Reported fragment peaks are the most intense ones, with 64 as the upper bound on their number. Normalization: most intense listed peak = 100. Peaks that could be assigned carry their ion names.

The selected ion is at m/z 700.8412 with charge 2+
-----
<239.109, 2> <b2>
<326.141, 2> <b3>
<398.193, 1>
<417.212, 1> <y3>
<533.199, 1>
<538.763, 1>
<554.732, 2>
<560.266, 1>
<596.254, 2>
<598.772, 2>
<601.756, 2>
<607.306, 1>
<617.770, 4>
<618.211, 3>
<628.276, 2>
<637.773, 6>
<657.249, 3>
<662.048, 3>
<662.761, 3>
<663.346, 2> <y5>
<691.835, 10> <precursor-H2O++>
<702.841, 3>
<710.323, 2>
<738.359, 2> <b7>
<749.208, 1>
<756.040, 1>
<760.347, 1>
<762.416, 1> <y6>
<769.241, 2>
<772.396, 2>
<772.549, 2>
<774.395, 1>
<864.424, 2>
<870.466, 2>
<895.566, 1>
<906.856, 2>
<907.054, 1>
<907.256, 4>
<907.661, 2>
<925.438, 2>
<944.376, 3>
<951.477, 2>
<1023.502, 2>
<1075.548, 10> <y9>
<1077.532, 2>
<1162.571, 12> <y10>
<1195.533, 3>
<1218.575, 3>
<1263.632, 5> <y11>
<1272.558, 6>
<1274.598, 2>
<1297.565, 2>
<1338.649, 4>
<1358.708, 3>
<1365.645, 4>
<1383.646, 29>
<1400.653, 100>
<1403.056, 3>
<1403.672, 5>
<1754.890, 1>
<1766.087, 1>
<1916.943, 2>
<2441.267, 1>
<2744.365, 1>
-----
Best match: HTSPSEVFVNQR 0.99
Modifications: none
Formula: C60H93N19O20
Theoretical neutral mass: 1399.6844 Da
Precursor error: -11.8 ppm
Cleavages seen: 6 of 11
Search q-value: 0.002
Observed mass: 1399.668 Da

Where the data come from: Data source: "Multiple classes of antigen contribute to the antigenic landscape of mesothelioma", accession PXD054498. Taxonomy: Homo sapiens. Recorded for this sample: material: pleural effusion cells; clinical group: epithelioid malignant pleural mesothelioma; extract: HLA class I peptides (W6/32 immunoprecipitation). Peptides analyzed as is, no protease digest. Spectra from Bruker Daltonics timsTOF series.